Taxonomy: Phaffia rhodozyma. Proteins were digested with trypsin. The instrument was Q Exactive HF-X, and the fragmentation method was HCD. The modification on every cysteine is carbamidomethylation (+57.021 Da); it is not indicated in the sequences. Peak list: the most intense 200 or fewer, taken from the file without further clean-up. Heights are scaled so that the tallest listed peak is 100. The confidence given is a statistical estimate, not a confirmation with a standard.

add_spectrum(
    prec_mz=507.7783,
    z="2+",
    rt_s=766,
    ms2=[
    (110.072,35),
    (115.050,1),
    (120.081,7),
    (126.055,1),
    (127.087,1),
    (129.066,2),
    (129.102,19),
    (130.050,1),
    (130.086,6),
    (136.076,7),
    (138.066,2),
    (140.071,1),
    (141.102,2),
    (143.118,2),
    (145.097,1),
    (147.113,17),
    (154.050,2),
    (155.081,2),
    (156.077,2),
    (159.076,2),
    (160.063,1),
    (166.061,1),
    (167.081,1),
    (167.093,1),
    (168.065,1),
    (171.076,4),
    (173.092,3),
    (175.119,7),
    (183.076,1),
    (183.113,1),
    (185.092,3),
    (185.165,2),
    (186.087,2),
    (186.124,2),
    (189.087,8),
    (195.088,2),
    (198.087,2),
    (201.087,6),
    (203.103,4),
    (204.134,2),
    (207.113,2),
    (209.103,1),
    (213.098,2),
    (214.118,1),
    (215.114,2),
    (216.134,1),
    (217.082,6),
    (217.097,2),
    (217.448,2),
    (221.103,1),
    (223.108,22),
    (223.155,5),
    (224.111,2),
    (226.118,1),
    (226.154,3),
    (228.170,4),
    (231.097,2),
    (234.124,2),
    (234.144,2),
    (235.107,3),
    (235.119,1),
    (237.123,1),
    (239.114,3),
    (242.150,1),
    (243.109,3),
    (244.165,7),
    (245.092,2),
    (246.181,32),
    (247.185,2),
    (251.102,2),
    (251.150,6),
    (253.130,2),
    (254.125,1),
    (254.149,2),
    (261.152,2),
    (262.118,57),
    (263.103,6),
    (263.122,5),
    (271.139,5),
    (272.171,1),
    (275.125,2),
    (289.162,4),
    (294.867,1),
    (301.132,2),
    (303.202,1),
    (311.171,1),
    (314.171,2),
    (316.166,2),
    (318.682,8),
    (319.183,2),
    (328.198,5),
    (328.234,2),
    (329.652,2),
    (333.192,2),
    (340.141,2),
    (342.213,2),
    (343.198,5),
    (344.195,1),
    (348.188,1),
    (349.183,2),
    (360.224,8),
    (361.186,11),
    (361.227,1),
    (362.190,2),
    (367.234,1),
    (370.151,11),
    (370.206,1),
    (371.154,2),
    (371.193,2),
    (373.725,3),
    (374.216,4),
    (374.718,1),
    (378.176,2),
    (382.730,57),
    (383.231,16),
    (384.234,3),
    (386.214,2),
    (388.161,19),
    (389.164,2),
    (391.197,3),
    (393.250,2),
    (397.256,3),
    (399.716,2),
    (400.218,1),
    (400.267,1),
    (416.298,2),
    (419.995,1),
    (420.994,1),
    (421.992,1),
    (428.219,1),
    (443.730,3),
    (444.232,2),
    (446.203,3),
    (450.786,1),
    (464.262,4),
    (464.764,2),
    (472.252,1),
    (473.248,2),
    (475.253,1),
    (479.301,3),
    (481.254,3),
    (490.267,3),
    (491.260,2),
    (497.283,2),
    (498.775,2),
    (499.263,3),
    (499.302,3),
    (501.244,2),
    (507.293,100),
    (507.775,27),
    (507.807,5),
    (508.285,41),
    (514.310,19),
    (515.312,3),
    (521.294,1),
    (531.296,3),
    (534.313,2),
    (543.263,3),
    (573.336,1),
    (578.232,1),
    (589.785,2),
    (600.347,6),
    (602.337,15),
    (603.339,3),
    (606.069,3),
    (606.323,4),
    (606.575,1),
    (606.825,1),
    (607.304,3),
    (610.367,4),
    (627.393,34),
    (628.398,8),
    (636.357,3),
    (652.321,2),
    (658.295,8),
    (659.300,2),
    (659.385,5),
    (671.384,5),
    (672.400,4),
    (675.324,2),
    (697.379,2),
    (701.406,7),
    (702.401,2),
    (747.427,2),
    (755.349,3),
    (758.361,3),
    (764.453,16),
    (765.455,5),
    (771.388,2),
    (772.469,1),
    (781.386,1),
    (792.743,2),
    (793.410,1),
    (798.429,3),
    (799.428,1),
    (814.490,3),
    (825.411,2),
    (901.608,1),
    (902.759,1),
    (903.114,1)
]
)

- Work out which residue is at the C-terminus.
  K (lysine).

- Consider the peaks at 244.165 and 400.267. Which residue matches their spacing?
  A gap of 156.102 fits arginine (R), residue mass 156.101.

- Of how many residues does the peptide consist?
  8 residues long.

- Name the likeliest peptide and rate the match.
  SYHLNRPK (99%)

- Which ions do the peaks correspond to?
  110.072 -> immonium H | 129.102 -> y_1-H2O | 130.086 -> y_1-NH3 | 136.076 -> immonium Y | 147.113 -> y_1 | 223.108 -> a_2 | 223.155 -> int. HL-CO | 224.111 -> a_2 M+1 | 226.154 -> y_2-H2O | 244.165 -> y_2 | 251.102 -> b_2 | 251.150 -> int. HL | 301.132 -> int. YH | 370.151 -> b_3-H2O | 371.154 -> b_3-H2O M+1 | 374.216 -> y_6-NH3++ | 374.718 -> y_6-NH3++ M+1 | 382.730 -> y_6++ | 383.231 -> y_6++ M+1 | 384.234 -> int. LNR | 388.161 -> b_3 | 389.164 -> b_3 M+1 | 400.267 -> y_3 | 464.262 -> y_7++ | 464.764 -> y_7++ M+1 | 473.248 -> a_4 | 497.283 -> y_4-NH3 | 498.775 -> precursor-H2O++ | 499.263 -> precursor-NH3++ | 501.244 -> b_4 | 507.775 -> precursor++ | 514.310 -> y_4 | 515.312 -> y_4 M+1 | 521.294 -> int. HLNR | 610.367 -> y_5-NH3 | 627.393 -> y_5 | 628.398 -> y_5 M+1 | 747.427 -> y_6-NH3 | 764.453 -> y_6 | 765.455 -> y_6 M+1 | 771.388 -> b_6

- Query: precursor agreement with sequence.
  Calculation gives m/z 507.7776, hence an error of +1.4 ppm.

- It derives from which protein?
  3-hydroxyisobutyryl-CoA hydrolase (A0A0F7SUR0), residues 67 to 74.

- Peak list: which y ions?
  y1, y2, y3, y4, y5, y6 and y7.

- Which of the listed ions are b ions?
  b2, b3, b4 and b6.